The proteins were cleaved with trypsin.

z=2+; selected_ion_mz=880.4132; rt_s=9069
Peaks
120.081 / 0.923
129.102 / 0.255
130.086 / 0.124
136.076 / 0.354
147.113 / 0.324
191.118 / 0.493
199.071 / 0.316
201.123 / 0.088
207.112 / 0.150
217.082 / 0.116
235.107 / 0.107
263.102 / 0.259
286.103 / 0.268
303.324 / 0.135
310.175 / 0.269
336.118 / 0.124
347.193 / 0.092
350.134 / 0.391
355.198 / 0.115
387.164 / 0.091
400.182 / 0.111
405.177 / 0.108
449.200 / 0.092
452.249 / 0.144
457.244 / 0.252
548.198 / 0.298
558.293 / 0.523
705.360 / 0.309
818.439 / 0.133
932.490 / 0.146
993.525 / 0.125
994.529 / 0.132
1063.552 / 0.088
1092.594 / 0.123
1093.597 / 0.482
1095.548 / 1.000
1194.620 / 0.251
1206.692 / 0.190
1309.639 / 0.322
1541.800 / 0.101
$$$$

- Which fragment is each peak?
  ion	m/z
imm F	120.08
y1-H2O	129.10
y1-NH3	130.09
imm Y	136.08
y1	147.11
b2-H2O	199.07
internal SF-CO	207.11
b2	217.08
internal SF	235.11
internal FD	263.10
b3-H2O	286.10
y2	310.18
internal SFD	350.13
internal SFDV	449.20
y3	457.24
b5-H2O	548.20
y4	558.29
y5	705.36
y6	818.44
y7	932.49
y8	1095.55
y9	1194.62
y10	1309.64

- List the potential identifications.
  ESSFDVYNLFTFYK
Probability: 0.99